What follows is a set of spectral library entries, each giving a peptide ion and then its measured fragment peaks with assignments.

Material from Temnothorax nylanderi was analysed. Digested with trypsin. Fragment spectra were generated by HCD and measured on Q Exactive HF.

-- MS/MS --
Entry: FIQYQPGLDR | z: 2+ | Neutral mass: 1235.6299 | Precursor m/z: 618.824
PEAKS
{129.102, 206}, {130.065, 133}, {136.075, 182} [immonium Y],
{142.032, 50}, {147.113, 73}, {156.079, 50},
{159.092, 60}, {160.043, 451}, {175.119, 324} [y1],
{176.020, 159}, {178.053, 745}, {186.125, 72},
{187.108, 103}, {192.014, 52}, {201.124, 57},
{210.026, 432}, {228.256, 149}, {233.166, 854} [a2],
{233.193, 77}, {242.151, 107} [int IQ], {247.109, 149},
{251.053, 173}, {255.016, 49}, {260.042, 52},
{261.159, 219} [b2], {264.135, 107} [int QY-CO], {267.961, 237},
{273.122, 62} [y2-NH3], {275.104, 66}, {283.140, 54} [int QPG],
{290.147, 69} [y2], {292.132, 56} [int QY], {317.974, 87},
{350.952, 80}, {351.055, 49}, {389.220, 161} [b3],
{390.981, 51}, {403.170, 55}, {403.232, 49} [y3],
{406.974, 105}, {407.970, 61}, {408.008, 75},
{408.991, 79}, {414.189, 71}, {420.996, 71},
{438.958, 69}, {440.957, 346}, {442.953, 392},
{460.256, 59} [y4], {479.740, 152} [y8-H2O++], {480.236, 76} [y8-NH3++],
{482.965, 250}, {484.967, 447}, {526.997, 53},
{527.997, 109}, {540.282, 139} [y5-NH3], {557.306, 999} [y5],
{581.312, 50}, {668.342, 135} [y6-NH3], {685.366, 264} [y6],
{848.426, 662} [y7], {958.489, 82}, {959.458, 236} [y8-NH3],
{976.488, 624} [y8]
Probability correct: 99%

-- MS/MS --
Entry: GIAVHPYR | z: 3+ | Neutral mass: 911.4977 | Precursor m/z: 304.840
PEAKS
{110.071, 719} [immonium H], {111.117, 217}, {120.081, 56},
{126.073, 22}, {128.922, 20}, {129.067, 23},
{129.103, 43}, {135.081, 41}, {136.076, 42} [immonium Y],
{141.054, 22}, {143.086, 24}, {143.118, 999} [a2],
{152.108, 47}, {166.061, 29}, {171.113, 76} [b2],
{171.139, 41}, {175.120, 144} [y1], {187.109, 23},
{195.113, 102}, {197.129, 60}, {199.170, 36},
{205.958, 33}, {207.114, 24}, {210.026, 34},
{218.121, 53} [y3++], {228.266, 145}, {233.129, 29},
{237.134, 44} [int VH], {244.155, 43}, {247.957, 114},
{251.092, 32}, {251.129, 28}, {263.905, 47},
{269.105, 28}, {269.149, 36}, {286.650, 349} [y4++],
{287.122, 26}, {287.160, 925}, {287.953, 29},
{290.162, 86}, {308.172, 75} [int AVH], {321.158, 25} [y2-NH3],
{338.182, 36} [y2], {371.704, 43} [y6++], {418.211, 38} [y3-NH3],
{435.170, 16}, {435.235, 626} [y3], {569.312, 24},
{572.298, 175} [y4], {777.631, 21}
Probability correct: 99%

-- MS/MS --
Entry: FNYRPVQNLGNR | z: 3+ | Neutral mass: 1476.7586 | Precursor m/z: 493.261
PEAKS
{160.044, 219}, {169.135, 109}, {175.119, 262} [y1],
{176.021, 86}, {178.054, 882}, {180.050, 189},
{186.088, 227}, {207.113, 827}, {210.025, 426},
{212.021, 119}, {216.135, 146}, {217.098, 349},
{228.264, 193}, {234.146, 497}, {235.108, 157},
{242.187, 193}, {245.092, 185} [b2-NH3], {250.119, 73},
{261.975, 94}, {262.118, 259} [b2], {264.053, 117},
{294.030, 93}, {296.024, 233}, {303.146, 225},
{320.171, 95} [int YR], {329.158, 114} [y3-NH3], {346.184, 607} [y3],
{347.231, 179}, {366.694, 135}, {376.015, 137},
{404.011, 335}, {459.275, 231} [y4], {460.271, 96},
{475.046, 402}, {517.093, 78}, {518.786, 79} [y9-NH3++],
{527.302, 227} [y9++], {543.118, 88}, {556.284, 97} [y5-NH3],
{564.250, 102} [b4-NH3], {573.310, 488} [y5], {581.285, 116} [b4],
{600.322, 288} [y10-NH3++], {608.831, 792} [y10++], {636.188, 154},
{648.827, 229}, {657.344, 469} [y11-NH3++], {665.853, 999} [y11++],
{684.345, 179} [y6-NH3], {701.373, 169} [y6], {717.374, 80},
{732.382, 99}, {744.368, 100}, {749.412, 139} [a6],
{750.238, 337}, {750.402, 79}, {758.398, 121},
{760.379, 120} [b6-NH3], {777.410, 175} [b6], {821.272, 465},
{880.462, 99} [y8-NH3], {897.488, 406} [y8], {898.508, 221},
{1019.506, 117} [b8]
Probability correct: 99%

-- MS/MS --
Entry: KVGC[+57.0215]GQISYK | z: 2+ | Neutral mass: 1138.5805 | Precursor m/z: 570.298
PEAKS
{128.017, 88}, {129.102, 568} [y1-H2O], {130.087, 82} [y1-NH3],
{136.076, 124} [immonium Y], {144.048, 57}, {146.027, 64},
{147.113, 136} [y1], {157.033, 91}, {160.043, 548},
{162.039, 193}, {176.019, 231}, {178.016, 115},
{178.053, 999}, {178.073, 68}, {180.048, 289},
{183.150, 97}, {203.019, 55}, {205.917, 37},
{210.025, 366}, {211.146, 71} [b2-NH3], {212.020, 255},
{214.017, 51}, {228.258, 213}, {231.014, 49},
{246.078, 48}, {248.042, 280}, {248.161, 58},
{250.038, 231}, {262.056, 59}, {310.175, 45} [y2],
{339.044, 58}, {340.033, 46}, {341.049, 106},
{355.064, 68}, {357.056, 67}, {373.074, 121},
{375.072, 124}, {397.210, 84} [y3], {442.154, 44},
{458.298, 105}, {516.224, 42}, {553.366, 53},
{630.304, 46} [b6], {912.428, 331} [y8], {1011.501, 164} [y9]
Probability correct: 99%